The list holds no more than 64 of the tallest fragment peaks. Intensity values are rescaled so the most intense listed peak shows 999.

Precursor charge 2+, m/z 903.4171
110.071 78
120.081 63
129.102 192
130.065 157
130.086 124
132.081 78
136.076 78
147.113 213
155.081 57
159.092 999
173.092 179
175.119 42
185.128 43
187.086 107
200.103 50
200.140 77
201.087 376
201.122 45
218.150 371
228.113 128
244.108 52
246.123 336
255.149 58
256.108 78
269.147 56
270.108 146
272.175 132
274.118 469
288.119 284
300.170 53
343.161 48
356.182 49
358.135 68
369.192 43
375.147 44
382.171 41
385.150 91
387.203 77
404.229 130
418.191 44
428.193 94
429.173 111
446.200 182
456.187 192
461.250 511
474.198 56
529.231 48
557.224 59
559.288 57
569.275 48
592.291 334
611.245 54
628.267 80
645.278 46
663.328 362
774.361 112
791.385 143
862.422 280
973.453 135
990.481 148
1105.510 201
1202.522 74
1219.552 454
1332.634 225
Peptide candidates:
#1 AESWLNDQAQAMGWAK - secure
Molecular formula: C79H116N22O25S | Calculated monoisotopic mass: 1804.8203 Da | Precursor mass error: -0.3 ppm | Explained intensity: 83% | Bond coverage: 14 of 15 | Stretches of unproven order: A1-E2
Interpreted peaks:
m/z 129.102: y1-H2O
m/z 130.086: y1-NH3
m/z 147.113: y1
m/z 159.092: imm. W
m/z 173.092: a2
m/z 200.103: internal-QA
m/z 200.140: y2-H2O
m/z 201.087: b2
m/z 201.122: y2-NH3
m/z 218.150: y2
m/z 244.108: internal-GW
m/z 246.123: internal-SW-CO
m/z 256.108: internal-SW-H2O
m/z 270.108: b3-H2O
m/z 272.175: internal-WL-CO
m/z 274.118: internal-SW
m/z 288.119: b3
m/z 300.170: internal-WL
m/z 343.161: internal-LND
m/z 358.135: internal-NDQ
m/z 375.147: internal-MGW
m/z 387.203: y3-NH3
m/z 404.229: y3
m/z 429.173: internal-NDQA
m/z 446.200: a4
m/z 456.187: b4-H2O
m/z 461.250: y4
m/z 474.198: b4
m/z 569.275: b5-H2O
m/z 592.291: y5
m/z 663.328: y6
m/z 774.361: y7-NH3
m/z 791.385: y7
m/z 862.422: y8
m/z 973.453: y9-NH3
m/z 990.481: y9
m/z 1105.510: y10
m/z 1202.522: y11-NH3
m/z 1219.552: y11
m/z 1332.634: y12

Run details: Species in the dataset: Spodoptera frugiperda and Trichoplusia ni. The digest was prepared with trypsin. Multiply charged fragments may be listed at their singly charged m/z, since the data were charge-deconvoluted.